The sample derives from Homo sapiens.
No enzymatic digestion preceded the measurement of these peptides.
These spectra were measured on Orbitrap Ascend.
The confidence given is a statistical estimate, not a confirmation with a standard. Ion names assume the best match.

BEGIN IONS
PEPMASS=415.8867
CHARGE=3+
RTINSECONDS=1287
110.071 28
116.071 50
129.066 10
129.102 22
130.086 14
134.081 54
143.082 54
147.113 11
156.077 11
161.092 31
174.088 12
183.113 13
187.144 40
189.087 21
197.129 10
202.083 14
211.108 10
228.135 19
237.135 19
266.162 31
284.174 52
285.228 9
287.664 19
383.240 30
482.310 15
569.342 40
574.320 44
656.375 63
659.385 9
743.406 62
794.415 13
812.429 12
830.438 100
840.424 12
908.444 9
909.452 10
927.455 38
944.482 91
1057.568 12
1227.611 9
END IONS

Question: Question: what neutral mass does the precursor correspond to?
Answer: By the relation M = (m/z − 1.00728) × 3, M is 1244.638 Da.

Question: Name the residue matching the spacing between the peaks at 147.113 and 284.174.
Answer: The gap is 137.061, which matches histidine (H), residue mass 137.059.

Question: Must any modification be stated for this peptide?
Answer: No modification to report.

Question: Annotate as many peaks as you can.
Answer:
830.438 → y8
944.482 → y9
656.375 → y6
743.406 → y7
284.174 → y2
569.342 → y5
927.455 → y9-NH3
266.162 → y2-H2O
161.092 → a2
383.240 → y3
110.071 → Imm-H
129.102 → y1-H2O
189.087 → b2
237.135 → int. VH
228.135 → int. IN
482.310 → y4
202.083 → int. NS
130.086 → y1-NH3
174.088 → int. NS-CO
812.429 → y8-H2O
1057.568 → y10
147.113 → y1

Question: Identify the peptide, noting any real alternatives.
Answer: STINSSSSVVHK (confidence 0.99)

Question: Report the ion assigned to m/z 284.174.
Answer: That peak, m/z 284.174, is y2: the last 2 residues (HK), charge 1+.

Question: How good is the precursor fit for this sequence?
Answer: Theoretical m/z 415.8860; mass error +1.8 ppm.

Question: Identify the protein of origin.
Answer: Serine/threonine-protein kinase TAO3 (TAOK3, Q9H2K8), residues 386 to 397.

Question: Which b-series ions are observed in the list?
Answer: b2.